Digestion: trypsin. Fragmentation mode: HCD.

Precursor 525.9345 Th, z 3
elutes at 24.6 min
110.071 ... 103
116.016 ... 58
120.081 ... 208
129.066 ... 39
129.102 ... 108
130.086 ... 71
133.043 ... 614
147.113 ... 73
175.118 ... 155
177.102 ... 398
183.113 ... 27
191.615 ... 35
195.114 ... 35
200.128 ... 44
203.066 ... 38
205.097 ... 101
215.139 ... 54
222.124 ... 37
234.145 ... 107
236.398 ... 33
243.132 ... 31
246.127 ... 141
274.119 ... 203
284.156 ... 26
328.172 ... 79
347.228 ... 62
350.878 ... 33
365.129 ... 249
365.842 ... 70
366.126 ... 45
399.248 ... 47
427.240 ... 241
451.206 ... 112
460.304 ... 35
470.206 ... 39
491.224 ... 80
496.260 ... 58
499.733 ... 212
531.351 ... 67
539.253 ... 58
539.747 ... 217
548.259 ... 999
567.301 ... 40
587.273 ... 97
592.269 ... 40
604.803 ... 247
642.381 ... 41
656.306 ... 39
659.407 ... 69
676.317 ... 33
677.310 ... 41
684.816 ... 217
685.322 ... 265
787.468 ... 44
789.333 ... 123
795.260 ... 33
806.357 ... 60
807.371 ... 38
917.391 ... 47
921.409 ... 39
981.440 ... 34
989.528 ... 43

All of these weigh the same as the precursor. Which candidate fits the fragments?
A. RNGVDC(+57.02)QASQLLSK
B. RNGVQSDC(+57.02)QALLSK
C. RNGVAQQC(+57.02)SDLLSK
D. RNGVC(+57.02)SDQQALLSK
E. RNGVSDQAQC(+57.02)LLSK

D

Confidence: 99%
Identified fragments: 133.04: imm. C(cam), 427.24: b4, 789.33: b7, 129.10: y1-H2O, 234.15: y2, 587.27: b5, 328.17: b3, 147.11: y1, 130.09: y1-NH3, 659.41: y6, 531.35: y5, 347.23: y3, 917.39: b8, 399.25: a4, 787.47: y7, 989.53: y9, 642.38: y6-NH3